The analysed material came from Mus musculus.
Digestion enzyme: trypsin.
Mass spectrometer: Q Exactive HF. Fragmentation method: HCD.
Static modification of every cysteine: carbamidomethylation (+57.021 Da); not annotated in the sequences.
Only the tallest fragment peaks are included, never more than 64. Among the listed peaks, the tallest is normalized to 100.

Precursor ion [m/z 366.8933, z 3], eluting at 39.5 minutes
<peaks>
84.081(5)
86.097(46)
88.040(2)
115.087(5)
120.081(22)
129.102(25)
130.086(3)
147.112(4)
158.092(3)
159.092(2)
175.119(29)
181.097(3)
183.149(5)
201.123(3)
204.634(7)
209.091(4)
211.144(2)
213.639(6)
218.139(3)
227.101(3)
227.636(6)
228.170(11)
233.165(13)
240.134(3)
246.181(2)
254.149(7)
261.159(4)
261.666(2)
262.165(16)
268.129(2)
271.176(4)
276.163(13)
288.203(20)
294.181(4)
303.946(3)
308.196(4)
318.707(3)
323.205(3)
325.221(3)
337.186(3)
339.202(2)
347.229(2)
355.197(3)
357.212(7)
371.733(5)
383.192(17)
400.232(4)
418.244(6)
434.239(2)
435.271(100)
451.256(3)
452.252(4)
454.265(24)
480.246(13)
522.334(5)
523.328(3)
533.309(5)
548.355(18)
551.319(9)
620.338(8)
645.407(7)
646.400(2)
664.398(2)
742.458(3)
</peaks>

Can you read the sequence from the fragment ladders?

The precursor ion (m/z 366.8933, charge 3+) has a neutral mass of 1097.658 Da.

y series from the C-terminal end, starting value H2O + H+ (19.018):
y1 175.119: +156.101 = R
y2 288.203: +113.084 = L/I
y3 435.271: +147.068 = F
y4 548.355: +113.084 = L/I
y5 645.407: +97.052 = P
y6 742.458: +97.051 = P
Going from the last y ion to the whole peptide (MH+): 356.21 = a stretch that the mass alone does not identify

The b ladder begins at 1.007 (a proton) and is read from the N-terminus:
b2 228.170: +227.163 = maybe K + V; order not shown
b3 357.212: +129.042 = E
b4 454.265: +97.053 = P
b5 551.319: +97.054 = P
b6 664.398: +113.079 = L/I
From: last b ion; to: whole peptide (MH+ - H2O); difference: 416.26 = a stretch that the mass alone does not identify

From these steps alone: [227.163 Da]EPPLFLR. Mass does not tell L from I, so L stands for either.

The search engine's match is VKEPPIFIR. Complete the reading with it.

VK accounts for the 227.163 gap (calc. 227.163).
Its calculated mass is 1097.660 Da, and the precursor gives 1097.658.

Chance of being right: 0.98
What each peak is: 84.081 immonium K-NH3, 86.097 immonium L/I, 120.081 immonium F, 158.092 y1-NH3, 175.119 y1, 209.091 internal EP-H2O, 211.144 b2-NH3, 218.139 y3++, 227.101 internal EP, 227.636 b4++, 228.170 b2, 233.165 internal IF-CO, 261.159 internal IF, 271.176 y2-NH3, 276.163 b5++, 288.203 y2, 308.196 internal PPI, 323.205 y5++, 337.186 internal KEP-H2O, 339.202 b3-H2O, 355.197 internal KEP, 357.212 b3, 371.733 y6++, 418.244 y3-NH3, 435.271 y3, 452.252 internal KEPP, 454.265 b4, 533.309 b5-H2O, 548.355 y4, 551.319 b5, 645.407 y5, 664.398 b6, 742.458 y6